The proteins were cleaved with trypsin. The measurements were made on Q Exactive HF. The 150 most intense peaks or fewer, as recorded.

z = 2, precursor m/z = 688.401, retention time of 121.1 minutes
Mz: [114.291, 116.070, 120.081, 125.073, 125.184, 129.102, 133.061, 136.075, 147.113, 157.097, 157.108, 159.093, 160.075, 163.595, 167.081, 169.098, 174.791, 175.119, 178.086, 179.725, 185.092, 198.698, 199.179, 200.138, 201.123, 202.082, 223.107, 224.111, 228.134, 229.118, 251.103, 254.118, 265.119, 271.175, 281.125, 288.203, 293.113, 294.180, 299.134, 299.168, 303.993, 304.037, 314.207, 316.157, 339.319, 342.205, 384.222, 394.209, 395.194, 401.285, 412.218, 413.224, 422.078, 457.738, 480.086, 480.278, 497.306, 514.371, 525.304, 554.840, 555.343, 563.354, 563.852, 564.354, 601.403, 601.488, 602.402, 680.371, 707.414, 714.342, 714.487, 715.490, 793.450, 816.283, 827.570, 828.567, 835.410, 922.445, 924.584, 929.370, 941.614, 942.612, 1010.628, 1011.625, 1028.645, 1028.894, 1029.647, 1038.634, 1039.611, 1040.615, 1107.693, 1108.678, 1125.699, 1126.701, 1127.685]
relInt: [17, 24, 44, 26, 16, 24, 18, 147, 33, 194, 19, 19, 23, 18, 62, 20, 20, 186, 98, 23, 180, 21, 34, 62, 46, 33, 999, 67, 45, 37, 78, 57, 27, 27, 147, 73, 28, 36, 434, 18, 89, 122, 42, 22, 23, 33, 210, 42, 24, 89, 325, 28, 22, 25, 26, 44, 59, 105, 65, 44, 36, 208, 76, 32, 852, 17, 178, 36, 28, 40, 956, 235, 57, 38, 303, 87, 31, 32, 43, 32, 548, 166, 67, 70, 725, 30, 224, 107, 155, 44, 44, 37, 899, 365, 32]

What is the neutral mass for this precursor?
1374.787 Da, which is the difference m/z − 1.00728 multiplied by 2.

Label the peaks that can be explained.
175.119 = y1 | 288.203 = y2 | 401.285 = y3 | 514.371 = y4 | 601.403 = y5 | 714.487 = y6 | 827.570 = y7 | 941.614 = y8 | 1028.645 = y9 | 1125.699 = y10 | 563.354 = y10++ | 251.103 = b2 | 157.108 = y1-H2O | 271.175 = y2-NH3 | 924.584 = y8-NH3 | 1010.628 = y9-H2O | 1011.625 = y9-NH3 | 1107.693 = y10-H2O | 1108.678 = y10-NH3 | 554.840 = y10-NH3++ | 223.107 = a2 | 157.097 = PS-CO internal | 167.081 = PS-H2O internal | 185.092 = PS internal | 200.138 = NL-CO internal | 201.123 = IS internal | 202.082 = SN internal | 228.134 = NL internal | 281.125 = PSN-H2O internal | 299.134 = PSN internal | 314.207 = LIS internal | 412.218 = PSNL internal | 525.304 = PSNLI internal | 136.075 = Imm-Y | 224.111 = a2 iso1 | 413.224 = PSNL internal iso1 | 555.343 = y10-NH3++ iso1 | 563.852 = y10++ iso1 | 564.354 = y10++ iso2 | 602.402 = y5 iso1 | 715.490 = y6 iso1 | 828.567 = y7 iso1 | 942.612 = y8 iso1 | 1029.647 = y9 iso1 | 1126.701 = y10 iso1

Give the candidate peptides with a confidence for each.
* SYPSNLISILLR (99%)

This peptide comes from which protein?
GTP cyclohydrolase 1 type 2 homolog (HCBAA847_0270, A0AAI8MKS6), residues 79 to 90.

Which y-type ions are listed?
y1, y2, y3, y4, y5, y6, y7, y8, y9 and y10.